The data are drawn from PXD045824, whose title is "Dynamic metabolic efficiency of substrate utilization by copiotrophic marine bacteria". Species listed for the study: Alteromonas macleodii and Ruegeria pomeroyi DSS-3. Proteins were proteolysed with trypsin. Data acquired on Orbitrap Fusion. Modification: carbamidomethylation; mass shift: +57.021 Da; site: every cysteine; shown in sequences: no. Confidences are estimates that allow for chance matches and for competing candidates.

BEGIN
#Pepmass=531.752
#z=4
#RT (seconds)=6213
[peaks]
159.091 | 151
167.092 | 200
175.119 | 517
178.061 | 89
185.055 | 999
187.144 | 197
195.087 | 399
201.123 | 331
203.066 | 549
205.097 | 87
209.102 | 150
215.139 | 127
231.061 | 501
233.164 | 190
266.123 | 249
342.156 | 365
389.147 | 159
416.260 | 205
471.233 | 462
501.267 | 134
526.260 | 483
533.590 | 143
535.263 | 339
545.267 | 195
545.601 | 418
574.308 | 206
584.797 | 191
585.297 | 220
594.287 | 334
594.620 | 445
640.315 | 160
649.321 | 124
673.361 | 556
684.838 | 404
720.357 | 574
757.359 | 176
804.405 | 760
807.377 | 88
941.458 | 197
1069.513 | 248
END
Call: DDLFGHAAEVGAHMQEQLR (0.99)
Modifications: none
Calculated monoisotopic mass: 2122.9854 Da
Cleavages seen: 14 of 18
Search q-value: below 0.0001
Protein: Aminotransferase, class III family (SPO1166, Q5LU89)
Species: Ruegeria pomeroyi
Order not shown by the fragments: G11-A12, Q15-E16, Q17-L18
Marked peaks: 175.119 is y1 | 416.260 is y3 | 673.361 is y5 | 804.405 is y6 | 941.458 is y7 | 471.233 is y7^2 | 1069.513 is y9 | 535.263 is y9^2 | 584.797 is y10^2 | 649.321 is y11^2 | 684.838 is y12^2 | 720.357 is y13^2 | 526.260 is y14^3 | 545.267 is y15^3 | 594.287 is y16^3 | 231.061 is b2 | 640.315 is y11-18^2 | 203.066 is a2 | 167.092 is int. GH-28 | 195.087 is int. GH | 205.097 is int. FG | 209.102 is int. HA | 266.123 is int. GHA | 342.156 is int. FGH | 389.147 is int. MQE | 585.297 is y10^2+i | 594.620 is y16^3+i